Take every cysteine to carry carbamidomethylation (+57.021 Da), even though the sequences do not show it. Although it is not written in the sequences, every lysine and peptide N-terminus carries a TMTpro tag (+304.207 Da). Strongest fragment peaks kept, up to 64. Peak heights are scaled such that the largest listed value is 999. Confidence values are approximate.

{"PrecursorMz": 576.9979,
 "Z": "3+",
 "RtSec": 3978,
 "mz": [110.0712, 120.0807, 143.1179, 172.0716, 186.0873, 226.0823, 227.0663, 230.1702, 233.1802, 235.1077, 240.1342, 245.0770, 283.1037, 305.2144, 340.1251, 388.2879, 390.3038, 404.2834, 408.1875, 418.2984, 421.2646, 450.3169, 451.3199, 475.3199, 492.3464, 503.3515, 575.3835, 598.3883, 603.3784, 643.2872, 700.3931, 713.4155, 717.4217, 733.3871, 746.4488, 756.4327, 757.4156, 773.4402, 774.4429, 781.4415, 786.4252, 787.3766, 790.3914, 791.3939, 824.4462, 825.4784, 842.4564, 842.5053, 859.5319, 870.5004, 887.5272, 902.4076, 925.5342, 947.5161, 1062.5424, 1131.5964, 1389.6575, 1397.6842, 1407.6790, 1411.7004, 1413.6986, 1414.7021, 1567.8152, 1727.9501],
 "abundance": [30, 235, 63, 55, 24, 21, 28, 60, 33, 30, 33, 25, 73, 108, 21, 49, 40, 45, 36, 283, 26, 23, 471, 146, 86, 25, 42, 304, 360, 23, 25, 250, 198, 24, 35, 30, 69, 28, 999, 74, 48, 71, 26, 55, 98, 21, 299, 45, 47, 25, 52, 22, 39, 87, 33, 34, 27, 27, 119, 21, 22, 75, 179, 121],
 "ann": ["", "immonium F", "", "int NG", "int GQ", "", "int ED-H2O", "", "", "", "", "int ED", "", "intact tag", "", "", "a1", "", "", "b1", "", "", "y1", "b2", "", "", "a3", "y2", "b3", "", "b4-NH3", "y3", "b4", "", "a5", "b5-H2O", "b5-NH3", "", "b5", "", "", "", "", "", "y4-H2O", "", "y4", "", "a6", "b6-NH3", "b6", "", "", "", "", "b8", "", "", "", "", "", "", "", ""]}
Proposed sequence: LGQNGIEDFK (confidence 99%)
Formula: C65[13C]14H127N15[15N]4O23
Error: +0.9 ppm
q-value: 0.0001
Measured neutral mass: 1727.972 Da
Stretches of unproven order: none

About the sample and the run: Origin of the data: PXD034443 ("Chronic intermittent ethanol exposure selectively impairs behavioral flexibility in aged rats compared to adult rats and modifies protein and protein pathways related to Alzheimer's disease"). In terms of species, the sample is from Rattus norvegicus. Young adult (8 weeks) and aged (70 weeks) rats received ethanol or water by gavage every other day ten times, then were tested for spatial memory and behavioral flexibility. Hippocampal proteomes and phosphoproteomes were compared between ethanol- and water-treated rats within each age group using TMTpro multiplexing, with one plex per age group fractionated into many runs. Sample details: material: hippocampus; time: aged (70 weeks old at start); tmt mix: ethanol gavage and water gavage rats; fraction: 3. Digest: trypsin. Acquisition was done on Q Exactive HF.